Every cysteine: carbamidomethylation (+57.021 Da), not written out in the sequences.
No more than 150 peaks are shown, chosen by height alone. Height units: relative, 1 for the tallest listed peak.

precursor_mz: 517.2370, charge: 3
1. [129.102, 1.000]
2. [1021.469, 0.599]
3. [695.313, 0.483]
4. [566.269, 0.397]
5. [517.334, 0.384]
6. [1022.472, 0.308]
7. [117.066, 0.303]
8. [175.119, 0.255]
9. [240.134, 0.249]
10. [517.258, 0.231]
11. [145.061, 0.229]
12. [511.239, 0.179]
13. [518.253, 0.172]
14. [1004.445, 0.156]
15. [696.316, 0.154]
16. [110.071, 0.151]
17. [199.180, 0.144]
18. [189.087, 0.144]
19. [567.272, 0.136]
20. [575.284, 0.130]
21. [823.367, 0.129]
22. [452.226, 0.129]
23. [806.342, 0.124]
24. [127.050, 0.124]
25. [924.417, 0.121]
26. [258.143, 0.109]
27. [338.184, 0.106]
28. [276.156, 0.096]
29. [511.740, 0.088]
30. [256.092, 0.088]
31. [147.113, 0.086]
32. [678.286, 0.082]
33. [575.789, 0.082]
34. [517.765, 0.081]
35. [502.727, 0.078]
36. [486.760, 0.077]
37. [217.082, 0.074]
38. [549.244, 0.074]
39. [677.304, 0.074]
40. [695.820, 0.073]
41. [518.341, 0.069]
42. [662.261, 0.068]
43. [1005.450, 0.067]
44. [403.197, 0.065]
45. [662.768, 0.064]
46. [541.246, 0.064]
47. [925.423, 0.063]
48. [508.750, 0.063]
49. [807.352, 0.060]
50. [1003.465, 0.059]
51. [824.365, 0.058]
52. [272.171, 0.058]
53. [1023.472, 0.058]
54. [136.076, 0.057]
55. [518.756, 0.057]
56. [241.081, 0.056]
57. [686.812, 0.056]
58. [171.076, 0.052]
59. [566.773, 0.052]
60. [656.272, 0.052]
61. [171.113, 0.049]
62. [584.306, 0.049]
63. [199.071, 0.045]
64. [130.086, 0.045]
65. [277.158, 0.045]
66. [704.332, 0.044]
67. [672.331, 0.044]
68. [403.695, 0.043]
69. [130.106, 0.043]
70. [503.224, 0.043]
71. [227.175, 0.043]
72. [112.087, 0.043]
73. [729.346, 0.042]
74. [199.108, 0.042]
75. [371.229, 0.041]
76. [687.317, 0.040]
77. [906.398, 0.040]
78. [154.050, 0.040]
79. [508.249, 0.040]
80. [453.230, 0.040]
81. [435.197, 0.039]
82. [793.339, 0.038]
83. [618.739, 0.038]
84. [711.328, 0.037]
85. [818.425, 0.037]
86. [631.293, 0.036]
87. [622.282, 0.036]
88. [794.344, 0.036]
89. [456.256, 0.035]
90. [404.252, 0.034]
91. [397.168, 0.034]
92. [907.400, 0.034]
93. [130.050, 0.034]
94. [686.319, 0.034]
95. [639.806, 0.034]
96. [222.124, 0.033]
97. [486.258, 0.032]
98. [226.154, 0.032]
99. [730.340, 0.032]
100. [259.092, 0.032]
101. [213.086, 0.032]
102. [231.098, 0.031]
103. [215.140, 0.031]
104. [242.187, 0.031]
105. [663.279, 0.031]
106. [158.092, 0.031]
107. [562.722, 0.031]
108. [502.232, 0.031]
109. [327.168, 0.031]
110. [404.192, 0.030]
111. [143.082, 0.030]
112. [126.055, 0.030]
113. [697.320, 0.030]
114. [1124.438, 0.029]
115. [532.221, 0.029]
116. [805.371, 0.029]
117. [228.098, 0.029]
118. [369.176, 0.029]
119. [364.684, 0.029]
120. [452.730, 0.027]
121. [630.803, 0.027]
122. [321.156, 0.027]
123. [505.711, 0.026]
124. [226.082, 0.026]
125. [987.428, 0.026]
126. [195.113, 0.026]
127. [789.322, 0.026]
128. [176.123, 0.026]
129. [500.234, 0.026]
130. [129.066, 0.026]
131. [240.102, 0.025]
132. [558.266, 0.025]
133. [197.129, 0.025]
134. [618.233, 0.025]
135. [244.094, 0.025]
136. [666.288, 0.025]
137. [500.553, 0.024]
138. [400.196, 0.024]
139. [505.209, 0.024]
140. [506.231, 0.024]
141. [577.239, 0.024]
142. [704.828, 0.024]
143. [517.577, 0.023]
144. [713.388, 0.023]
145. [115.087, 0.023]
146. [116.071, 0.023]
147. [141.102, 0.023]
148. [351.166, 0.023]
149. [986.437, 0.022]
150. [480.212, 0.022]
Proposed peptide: LLAQDSEHDHNDR
Estimated confidence: highly likely, 90%
Mods: none
Protein match: Voltage-dependent L-type calcium channel subunit beta-3 (Cacnb3, P54285)
Location: 459-471
Taxon: Mus musculus
Neutral mass: 1548.689 Da
Peak labels: 110.071 [imm H]; 112.087 [imm R-NH3]; 158.092 [y1-NH3]; 175.119 [y1]; 176.123 [y1 iso1]; 199.180 [a2]; 227.175 [b2]; 397.168 [y6++]; 505.209 [y8++]; 505.711 [y8++ iso1]; 511.239 [prec-H2O+++]; 541.246 [y4]; 562.722 [y9++]; 618.233 [y10-NH3++]; 618.739 [y10-NH3++ iso1]; 622.282 [b11-NH3++]; 656.272 [y5]; 662.261 [y11++]; 662.768 [y11++ iso1]; 793.339 [y6]; 794.344 [y6 iso1]; 1124.438 [y9]

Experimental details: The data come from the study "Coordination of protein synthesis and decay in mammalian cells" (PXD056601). In terms of species, the sample is from Mus musculus. The sample was digested using trypsin. Tandem mass spectra were obtained on Orbitrap Exploris 480 by means of HCD fragmentation.